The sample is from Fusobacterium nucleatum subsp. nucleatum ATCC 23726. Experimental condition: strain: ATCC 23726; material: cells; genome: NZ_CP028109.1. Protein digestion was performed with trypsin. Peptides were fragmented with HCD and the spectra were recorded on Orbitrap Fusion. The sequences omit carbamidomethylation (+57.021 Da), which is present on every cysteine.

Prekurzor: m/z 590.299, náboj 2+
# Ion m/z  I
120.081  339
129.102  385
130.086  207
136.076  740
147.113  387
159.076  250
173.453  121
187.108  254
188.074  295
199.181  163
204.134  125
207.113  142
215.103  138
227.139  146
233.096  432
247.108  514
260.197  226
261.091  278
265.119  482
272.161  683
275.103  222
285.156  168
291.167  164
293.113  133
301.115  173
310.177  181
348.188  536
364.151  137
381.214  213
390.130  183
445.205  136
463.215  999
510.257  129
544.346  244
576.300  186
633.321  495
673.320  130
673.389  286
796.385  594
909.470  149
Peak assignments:
* 129.10 = y1-H2O
* 130.09 = y1-NH3
* 136.08 = immonium Y
* 147.11 = y1
* 260.20 = y2
* 265.12 = a2
* 275.10 = b2-H2O
* 285.16 = internal-GNL
* 293.11 = b2
* 301.12 = internal-EGN
* 390.13 = b3-H2O
* 544.35 = y5
* 673.39 = y6
Plausible peptides:
  EYDVEGNLLK | near certain
Formula: C52H82N12O19
Explained intensity: 33%
Cleavages seen: 5 of 9
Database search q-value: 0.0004
Source protein: MORN repeat protein (HMPREF0397_0957, D5RCM2)
Residues: 162-171
Protein's organism: Fusobacterium nucleatum
Stretches of unproven order: E1-Y2, D3-V4, G6-L8